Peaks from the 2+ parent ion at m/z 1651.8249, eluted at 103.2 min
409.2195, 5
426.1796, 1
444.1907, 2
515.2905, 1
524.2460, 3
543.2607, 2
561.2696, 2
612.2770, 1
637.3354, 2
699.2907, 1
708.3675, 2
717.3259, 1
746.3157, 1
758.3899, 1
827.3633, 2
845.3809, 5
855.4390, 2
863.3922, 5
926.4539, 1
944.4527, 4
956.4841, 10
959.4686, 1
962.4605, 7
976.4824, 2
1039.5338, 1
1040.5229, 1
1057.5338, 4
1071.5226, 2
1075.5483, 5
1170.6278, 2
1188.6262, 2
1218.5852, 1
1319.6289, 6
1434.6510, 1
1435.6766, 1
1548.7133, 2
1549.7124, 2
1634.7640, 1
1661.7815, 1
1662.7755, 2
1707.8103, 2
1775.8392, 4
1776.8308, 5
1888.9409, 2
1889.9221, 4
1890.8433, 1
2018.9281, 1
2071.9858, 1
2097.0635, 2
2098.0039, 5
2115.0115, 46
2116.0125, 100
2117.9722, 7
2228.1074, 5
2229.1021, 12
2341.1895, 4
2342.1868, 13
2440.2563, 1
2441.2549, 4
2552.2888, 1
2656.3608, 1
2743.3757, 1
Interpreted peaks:
y3: 409.22
y4: 524.25
b6-H2O: 543.26
b6: 561.27
y5: 637.34
y6: 708.37
b8-H2O: 717.33
b9-H2O: 845.38
y7: 855.44
b9: 863.39
b10-H2O: 944.45
y8: 956.48
b10: 962.46
b11-H2O: 1057.53
y9: 1071.52
b11: 1075.55
b12-H2O: 1170.63
b12: 1188.63
y10: 1218.59
y11: 1319.63
y12: 1434.65
y13: 1548.71
y13+i: 1549.71
y14: 1661.78
y14+i: 1662.78
y15: 1775.84
y15+i: 1776.83
y16: 1888.94
y18-NH3: 2098.00
y18: 2115.01
y18+i: 2116.01
y19: 2228.11
y19+i: 2229.10
y20: 2341.19
y21: 2440.26
What it could be:
- VSMATASSQVLIPEINLNDTFDTFALDFSR (confidence 0.99)
Modifications: none | Molecular formula: C146H228N36O49S | Error: +5.3 ppm | Taxon: Homo sapiens

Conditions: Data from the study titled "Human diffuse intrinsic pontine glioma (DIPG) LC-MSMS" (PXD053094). The sample material stems from Homo sapiens. Experimental condition: material: anti-Flag immunoprecipitate from whole-cell lysate; extract: Flag affinity pull-down, SDS-PAGE gel bands. The protease used was trypsin. Which instrument and fragmentation? Q Exactive HF and HCD.